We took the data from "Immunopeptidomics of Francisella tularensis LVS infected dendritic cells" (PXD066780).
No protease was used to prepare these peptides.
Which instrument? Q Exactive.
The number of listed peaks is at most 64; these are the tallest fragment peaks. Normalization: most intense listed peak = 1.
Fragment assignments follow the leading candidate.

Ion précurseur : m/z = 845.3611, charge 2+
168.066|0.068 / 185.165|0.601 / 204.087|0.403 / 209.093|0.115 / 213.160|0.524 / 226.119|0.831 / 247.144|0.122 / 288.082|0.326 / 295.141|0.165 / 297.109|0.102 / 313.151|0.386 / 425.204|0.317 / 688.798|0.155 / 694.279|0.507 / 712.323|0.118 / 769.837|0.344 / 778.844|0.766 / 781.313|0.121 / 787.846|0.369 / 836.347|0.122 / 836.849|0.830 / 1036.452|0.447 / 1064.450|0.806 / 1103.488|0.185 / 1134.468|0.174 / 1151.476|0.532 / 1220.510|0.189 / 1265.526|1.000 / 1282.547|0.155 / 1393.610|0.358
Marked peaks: 297.109 y2 +YD, 425.204 y3 +K, 787.846 y13^2+, 288.082 b3 +DGD, 694.279 b6 +SYR, 781.313 b7 +S, 1064.450 b9 +PW, 1151.476 b10 +S, 1265.526 b11 +N, 1393.610 b12 +K, 778.844 b13^2+ +Y, 688.798 b12-NH3^2+, 769.837 b13-H2O^2+, 1036.452 a9, 836.347 precursor-H2O^2+, 836.849 precursor-NH3^2+
Sequence: DGDSYRSPWSNKYD (very high, 99%)
Formula: C73H100N20O27
Bonds covered: 9 of 13
Species: Mus musculus